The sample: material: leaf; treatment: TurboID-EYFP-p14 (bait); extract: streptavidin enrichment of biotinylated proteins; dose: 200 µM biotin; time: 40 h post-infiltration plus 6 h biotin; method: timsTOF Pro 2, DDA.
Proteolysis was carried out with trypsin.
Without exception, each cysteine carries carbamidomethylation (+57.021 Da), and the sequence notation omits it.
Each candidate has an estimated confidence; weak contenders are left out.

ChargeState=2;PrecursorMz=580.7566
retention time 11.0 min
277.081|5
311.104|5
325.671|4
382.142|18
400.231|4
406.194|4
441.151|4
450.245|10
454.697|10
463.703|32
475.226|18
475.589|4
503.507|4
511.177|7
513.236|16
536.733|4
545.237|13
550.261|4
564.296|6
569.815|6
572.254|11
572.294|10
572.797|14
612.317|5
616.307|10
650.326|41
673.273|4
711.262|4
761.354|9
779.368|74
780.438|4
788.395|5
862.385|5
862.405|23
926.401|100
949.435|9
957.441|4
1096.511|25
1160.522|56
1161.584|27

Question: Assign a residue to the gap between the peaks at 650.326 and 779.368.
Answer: The difference is 129.042, which corresponds to glutamate (E), residue mass 129.043.

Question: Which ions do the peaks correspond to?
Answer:
y3: 450.245
y5: 650.326
y5(2+): 325.671
y6: 779.368
y7: 926.401
y7(2+): 463.703
y8(2+): 545.237
b3: 382.142
b4: 511.177
b6: 711.262
y6-H2O: 761.354
y7-CH4SO: 862.405
y7-H2O(2+): 454.697
y8-CH4SO(2+): 513.236
int. YM[Oxidation]: 311.104

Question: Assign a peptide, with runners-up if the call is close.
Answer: AYM[Oxidation]EAEFQR
Reliability: 99%